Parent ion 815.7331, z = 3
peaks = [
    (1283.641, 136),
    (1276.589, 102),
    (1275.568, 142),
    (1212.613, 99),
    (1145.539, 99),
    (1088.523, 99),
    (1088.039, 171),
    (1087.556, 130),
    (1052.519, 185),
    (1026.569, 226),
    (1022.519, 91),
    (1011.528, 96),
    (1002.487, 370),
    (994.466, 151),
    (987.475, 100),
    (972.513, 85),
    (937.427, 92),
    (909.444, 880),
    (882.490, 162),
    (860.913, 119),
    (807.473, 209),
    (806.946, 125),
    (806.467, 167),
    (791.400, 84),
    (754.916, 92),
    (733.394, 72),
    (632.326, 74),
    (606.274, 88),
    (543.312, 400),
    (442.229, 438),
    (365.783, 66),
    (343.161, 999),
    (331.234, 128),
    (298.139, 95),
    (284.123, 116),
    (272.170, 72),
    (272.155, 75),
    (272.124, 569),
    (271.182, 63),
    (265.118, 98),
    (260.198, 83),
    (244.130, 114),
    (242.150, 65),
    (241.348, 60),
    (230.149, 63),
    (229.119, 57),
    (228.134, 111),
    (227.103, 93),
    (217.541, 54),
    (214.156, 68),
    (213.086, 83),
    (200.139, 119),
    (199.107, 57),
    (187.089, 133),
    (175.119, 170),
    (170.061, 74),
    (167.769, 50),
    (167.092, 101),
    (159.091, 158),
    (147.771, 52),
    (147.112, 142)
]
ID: [+57.0215]-VDAVWPGWGHASENPELPDALK (confidence 70%)
Fragment assignments: {"y_1": 147.112, "immonium W": 159.091, "internal PE-CO": 199.107, "internal PD": 213.086, "internal PE": 227.103, "a_2": 244.130, "y_2": 260.198, "b_2": 272.124, "internal PDA": 284.123, "y_3": 331.234, "b_3": 343.161, "b_4": 442.229, "y_5": 543.312, "internal PGWGHA": 606.274, "y_16²⁺": 860.913, "y_8": 882.490, "y_17²⁺": 909.444, "y_18²⁺": 1002.487, "y_20²⁺": 1087.556, "y_11": 1212.613, "y_12": 1283.641}

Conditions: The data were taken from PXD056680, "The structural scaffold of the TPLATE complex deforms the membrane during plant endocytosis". The sample originates from Arabidopsis thaliana. Peptides were produced with trypsin as the protease.